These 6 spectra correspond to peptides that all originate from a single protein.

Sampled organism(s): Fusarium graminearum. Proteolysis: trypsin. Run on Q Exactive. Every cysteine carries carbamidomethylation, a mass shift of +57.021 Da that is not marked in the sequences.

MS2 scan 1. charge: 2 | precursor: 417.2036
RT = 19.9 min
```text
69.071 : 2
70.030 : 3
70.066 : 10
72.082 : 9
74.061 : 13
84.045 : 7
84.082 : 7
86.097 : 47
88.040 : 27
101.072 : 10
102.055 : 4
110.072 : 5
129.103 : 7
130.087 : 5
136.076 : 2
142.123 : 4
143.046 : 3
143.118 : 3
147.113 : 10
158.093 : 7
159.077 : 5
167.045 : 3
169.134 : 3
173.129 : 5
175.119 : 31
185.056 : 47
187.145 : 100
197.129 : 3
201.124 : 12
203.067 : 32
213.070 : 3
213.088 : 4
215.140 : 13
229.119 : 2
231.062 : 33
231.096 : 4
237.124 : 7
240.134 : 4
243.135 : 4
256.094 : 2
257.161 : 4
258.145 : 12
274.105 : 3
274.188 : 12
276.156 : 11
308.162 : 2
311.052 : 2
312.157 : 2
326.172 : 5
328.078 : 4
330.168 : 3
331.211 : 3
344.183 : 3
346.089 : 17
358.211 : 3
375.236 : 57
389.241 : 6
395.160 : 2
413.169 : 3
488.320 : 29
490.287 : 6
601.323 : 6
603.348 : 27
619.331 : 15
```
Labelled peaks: y1 = 175.119; y2 = 274.188; y3 = 375.236; y4 = 488.320; y5 = 603.348; b2 = 231.062; b3 = 346.089; y1-NH3 = 158.093; y2-NH3 = 257.161; y3-NH3 = 358.211; b3-H2O = 328.078; a1 = 88.040; a2 = 203.067; int(TV-CO) = 173.129; int(IT-CO) = 187.145; int(IT-H2O) = 197.129; int(TV) = 201.124; int(IT) = 215.140; int(DI) = 229.119; int(DIT-H2O) = 312.157; int(DIT) = 330.168; Imm-V = 72.082; Imm-T = 74.061; Imm-L/I = 86.097
Best hit: DDDITVR (very strong)

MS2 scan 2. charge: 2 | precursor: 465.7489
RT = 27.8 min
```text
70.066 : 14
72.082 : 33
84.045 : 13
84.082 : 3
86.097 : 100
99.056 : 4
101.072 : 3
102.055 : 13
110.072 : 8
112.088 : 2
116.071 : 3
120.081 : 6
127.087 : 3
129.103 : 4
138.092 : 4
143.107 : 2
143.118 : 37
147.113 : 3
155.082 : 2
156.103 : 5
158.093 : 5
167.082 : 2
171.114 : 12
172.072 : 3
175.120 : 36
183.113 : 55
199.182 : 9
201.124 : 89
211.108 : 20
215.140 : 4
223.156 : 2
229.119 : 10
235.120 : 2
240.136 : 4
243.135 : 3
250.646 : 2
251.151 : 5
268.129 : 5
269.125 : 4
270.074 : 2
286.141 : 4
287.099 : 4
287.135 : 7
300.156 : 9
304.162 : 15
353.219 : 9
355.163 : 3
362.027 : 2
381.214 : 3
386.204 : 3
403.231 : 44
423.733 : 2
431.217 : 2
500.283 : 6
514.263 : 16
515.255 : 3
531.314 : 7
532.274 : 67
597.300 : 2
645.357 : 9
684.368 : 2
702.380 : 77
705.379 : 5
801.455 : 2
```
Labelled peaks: y1 = 175.120; y2 = 304.162; y3 = 403.231; y4 = 532.274; y5 = 645.357; y6 = 702.380; y7 = 801.455; b2 = 229.119; b3 = 286.141; y1-NH3 = 158.093; y2-NH3 = 287.135; y3-NH3 = 386.204; y4-H2O = 514.263; y6-H2O = 684.368; b2-H2O = 211.108; b3-H2O = 268.129; b4-H2O = 381.214; a1 = 102.055; a2 = 201.124; int(GL-CO) = 143.118; int(GL) = 171.114; int(LE-CO) = 215.140; int(LE) = 243.135; int(GLE) = 300.156; Imm-V = 72.082; Imm-E-H2O = 84.045; Imm-L/I = 86.097; Imm-R-NH3 = 112.088
Best hit: EVGLEVER (very strong)

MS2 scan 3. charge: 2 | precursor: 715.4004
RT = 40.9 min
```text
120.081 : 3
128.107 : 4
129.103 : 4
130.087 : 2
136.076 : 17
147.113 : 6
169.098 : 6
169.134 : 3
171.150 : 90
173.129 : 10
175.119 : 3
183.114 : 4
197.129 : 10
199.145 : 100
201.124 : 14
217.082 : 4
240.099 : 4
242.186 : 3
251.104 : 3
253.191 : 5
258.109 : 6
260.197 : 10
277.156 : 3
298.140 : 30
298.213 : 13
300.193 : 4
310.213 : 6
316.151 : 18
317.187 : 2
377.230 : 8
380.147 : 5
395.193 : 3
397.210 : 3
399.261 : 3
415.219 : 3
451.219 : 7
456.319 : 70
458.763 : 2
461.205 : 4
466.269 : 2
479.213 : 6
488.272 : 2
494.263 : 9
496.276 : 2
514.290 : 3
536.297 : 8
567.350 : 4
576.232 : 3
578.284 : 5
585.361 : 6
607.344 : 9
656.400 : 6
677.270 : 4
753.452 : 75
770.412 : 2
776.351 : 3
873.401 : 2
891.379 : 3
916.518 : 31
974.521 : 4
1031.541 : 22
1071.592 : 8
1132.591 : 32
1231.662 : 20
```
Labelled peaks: y1 = 147.113; y2 = 260.197; y4 = 456.319; y5 = 585.361; y6 = 656.400; y7 = 753.452; y7++ = 377.230; y8 = 916.518; y8++ = 458.763; y9 = 1031.541; y10 = 1132.591; y11 = 1231.662; b2 = 199.145; b3 = 298.213; b4 = 399.261; b5 = 514.290; y1-H2O = 129.103; y1-NH3 = 130.087; y2-H2O = 242.186; y5-H2O = 567.350; b5-H2O = 496.276; a2 = 171.150; int(PA) = 169.098; int(PV-CO) = 169.134; int(VT-CO) = 173.129; int(VT-H2O) = 183.114; int(PV) = 197.129; int(VT) = 201.124; int(TD) = 217.082; int(PAE) = 298.140; int(VVT) = 300.193; int(PVL) = 310.213; int(VTD) = 316.151; int(TDY) = 380.147; int(PAEP) = 395.193; int(AEPV) = 397.210; int(VVTD) = 415.219; int(YPAE) = 461.205; int(VTDY) = 479.213; int(PAEPV) = 494.263; int(PAEPVL) = 607.344; Imm-Y = 136.076
Best hit: VVVTDYPAEPVLK (very strong)

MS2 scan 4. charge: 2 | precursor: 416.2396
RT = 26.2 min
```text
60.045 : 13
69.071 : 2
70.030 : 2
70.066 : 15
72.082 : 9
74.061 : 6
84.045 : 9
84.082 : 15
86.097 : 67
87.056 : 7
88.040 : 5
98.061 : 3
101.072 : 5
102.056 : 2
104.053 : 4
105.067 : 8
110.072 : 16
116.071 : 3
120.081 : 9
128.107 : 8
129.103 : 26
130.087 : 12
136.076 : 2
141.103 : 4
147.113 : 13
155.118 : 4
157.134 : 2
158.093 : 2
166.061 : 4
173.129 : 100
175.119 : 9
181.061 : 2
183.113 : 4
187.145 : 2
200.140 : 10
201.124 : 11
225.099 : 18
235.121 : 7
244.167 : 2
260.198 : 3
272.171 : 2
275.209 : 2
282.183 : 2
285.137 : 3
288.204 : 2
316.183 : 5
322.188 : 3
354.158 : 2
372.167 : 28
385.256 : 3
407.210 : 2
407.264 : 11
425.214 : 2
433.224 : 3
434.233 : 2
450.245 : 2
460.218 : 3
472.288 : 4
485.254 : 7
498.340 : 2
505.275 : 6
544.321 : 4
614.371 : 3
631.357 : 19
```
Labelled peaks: y1 = 147.113; y2 = 260.198; y3 = 407.264; y4 = 544.321; y5 = 631.357; y5++ = 316.183; b2 = 201.124; b4 = 425.214; y1-H2O = 129.103; y1-NH3 = 130.087; b2-H2O = 183.113; b4-H2O = 407.210; a1 = 60.045; a2 = 173.129; int(SH) = 225.099; int(HF) = 285.137; int(SHF-H2O) = 354.158; int(SHF) = 372.167; int(ISHF) = 485.254; Imm-K-NH3 = 84.082; Imm-L/I = 86.097; Imm-H = 110.072; Imm-F = 120.081
Best hit: SISHFLK (very strong)

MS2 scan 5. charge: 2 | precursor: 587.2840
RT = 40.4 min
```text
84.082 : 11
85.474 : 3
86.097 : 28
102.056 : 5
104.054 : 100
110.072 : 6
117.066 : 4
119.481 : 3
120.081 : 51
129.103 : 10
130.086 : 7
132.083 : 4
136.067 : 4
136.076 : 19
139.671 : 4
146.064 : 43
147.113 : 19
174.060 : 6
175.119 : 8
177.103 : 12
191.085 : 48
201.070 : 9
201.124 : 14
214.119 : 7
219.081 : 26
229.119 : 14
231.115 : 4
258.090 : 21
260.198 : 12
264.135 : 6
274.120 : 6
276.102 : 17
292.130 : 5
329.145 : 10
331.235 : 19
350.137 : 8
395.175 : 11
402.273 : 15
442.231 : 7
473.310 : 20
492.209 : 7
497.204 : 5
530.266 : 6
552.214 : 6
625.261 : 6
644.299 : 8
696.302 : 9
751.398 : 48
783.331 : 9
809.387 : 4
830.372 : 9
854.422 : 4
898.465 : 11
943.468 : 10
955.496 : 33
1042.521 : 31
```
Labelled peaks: y1 = 147.113; y2 = 260.198; y3 = 331.235; y4 = 402.273; y5 = 473.310; y7 = 751.398; y8 = 898.465; y9 = 955.496; y10 = 1042.521; b2 = 219.081; b3 = 276.102; y1-H2O = 129.103; y1-NH3 = 130.086; b2-H2O = 201.070; b3-H2O = 258.090; a2 = 191.085; int(AAA) = 214.119; int(SGF-H2O) = 274.120; int(SGF) = 292.130; int(DAAA) = 329.145; int(YDA) = 350.137; int(FYDA) = 497.204; Imm-K-NH3 = 84.082; Imm-L/I = 86.097; Imm-M = 104.054; Imm-F = 120.081; Imm-Y = 136.076
Best hit: MSGFYDAAALK (very strong)

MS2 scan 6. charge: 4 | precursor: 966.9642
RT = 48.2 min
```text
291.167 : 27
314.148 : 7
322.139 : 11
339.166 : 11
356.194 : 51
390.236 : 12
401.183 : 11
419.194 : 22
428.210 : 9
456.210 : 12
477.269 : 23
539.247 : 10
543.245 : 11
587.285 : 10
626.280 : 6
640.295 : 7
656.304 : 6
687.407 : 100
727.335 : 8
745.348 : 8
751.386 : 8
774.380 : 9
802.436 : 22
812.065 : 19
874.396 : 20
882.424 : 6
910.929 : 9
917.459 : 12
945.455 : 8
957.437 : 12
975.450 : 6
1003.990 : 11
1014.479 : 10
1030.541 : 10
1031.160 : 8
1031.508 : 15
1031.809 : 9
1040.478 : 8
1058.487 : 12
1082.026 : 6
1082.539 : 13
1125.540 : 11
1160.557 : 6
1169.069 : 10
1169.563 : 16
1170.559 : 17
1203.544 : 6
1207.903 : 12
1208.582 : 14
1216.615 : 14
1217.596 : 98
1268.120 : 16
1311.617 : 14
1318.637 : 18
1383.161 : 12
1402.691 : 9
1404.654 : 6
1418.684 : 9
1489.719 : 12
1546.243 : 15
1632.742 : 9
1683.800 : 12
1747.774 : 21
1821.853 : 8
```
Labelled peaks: y3 = 291.167; y4 = 390.236; y5 = 477.269; y7 = 687.407; y8 = 802.436; y9 = 917.459; y10 = 1030.541; y12 = 1216.615; y13 = 1402.691; y14 = 1489.719; y16 = 1683.800; y17++ = 910.929; y19++ = 1003.990; y21++ = 1082.026; y22++ = 1125.540; y23++ = 1169.069; y24++ = 1217.596; y24+++ = 812.065; y25++ = 1268.120; y26++ = 1318.637; y27++ = 1383.161; y28++ = 1418.684; y31++ = 1546.243; y31+++ = 1031.160; y35+++ = 1170.559; b3 = 356.194; b7 = 774.380; y23-NH3++ = 1160.557; y24-H2O++ = 1208.582; b3-NH3 = 339.166; b11-H2O = 1082.539; int(SFS) = 322.139; int(PSFS) = 419.194; int(PASAE) = 456.210; int(PSFSPA) = 587.285; y23++ M+1 = 1169.563
Best hit: NIQPSFSPASAETTPSSGVSVHGHSWGELDDPLSVSGK (very strong)

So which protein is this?
Amino acid transporter transmembrane domain-containing protein (FUG_LOCUS512007, A0A4E9EJR9, Gibberella zeae).

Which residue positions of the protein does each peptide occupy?
VVVTDYPAEPVLK (621-633), NIQPSFSPASAETTPSSGVSVHGHSWGELDDPLSVSGK (642-679), SISHFLK (703-709), MSGFYDAAALK (729-739), EVGLEVER (740-747), DDDITVR (765-771).

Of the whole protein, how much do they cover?
The peptides cover 84 of the 785 residues, i.e. 11%.